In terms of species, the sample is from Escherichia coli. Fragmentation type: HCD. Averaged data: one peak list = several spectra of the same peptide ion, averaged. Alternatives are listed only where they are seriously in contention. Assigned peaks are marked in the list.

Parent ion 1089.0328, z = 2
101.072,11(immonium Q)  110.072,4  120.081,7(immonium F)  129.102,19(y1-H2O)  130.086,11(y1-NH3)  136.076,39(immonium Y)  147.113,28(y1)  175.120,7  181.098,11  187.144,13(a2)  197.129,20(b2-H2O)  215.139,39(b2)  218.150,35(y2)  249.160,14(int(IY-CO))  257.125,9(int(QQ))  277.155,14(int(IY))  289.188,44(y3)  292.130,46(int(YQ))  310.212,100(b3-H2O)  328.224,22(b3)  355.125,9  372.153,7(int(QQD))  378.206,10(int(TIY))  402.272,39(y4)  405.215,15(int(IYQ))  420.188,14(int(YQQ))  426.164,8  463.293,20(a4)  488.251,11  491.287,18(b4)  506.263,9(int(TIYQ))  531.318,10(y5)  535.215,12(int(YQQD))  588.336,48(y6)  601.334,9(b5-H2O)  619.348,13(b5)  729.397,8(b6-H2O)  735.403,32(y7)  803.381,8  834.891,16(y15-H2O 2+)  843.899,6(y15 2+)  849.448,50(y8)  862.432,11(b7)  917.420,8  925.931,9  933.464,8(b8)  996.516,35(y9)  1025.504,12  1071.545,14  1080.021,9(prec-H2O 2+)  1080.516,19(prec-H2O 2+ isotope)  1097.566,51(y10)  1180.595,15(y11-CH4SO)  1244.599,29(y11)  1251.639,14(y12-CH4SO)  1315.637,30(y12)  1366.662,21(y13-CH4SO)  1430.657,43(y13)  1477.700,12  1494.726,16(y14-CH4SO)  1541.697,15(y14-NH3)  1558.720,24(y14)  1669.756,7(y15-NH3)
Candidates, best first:
- LTIYQQDAM(+15.99)TFNFGELAAK, 0.99
PTMs: oxidation on M9 | Monoisotopic mass: 2176.0511 Da | Share of listed intensity explained: 91% | Order taken from the database: L1-T2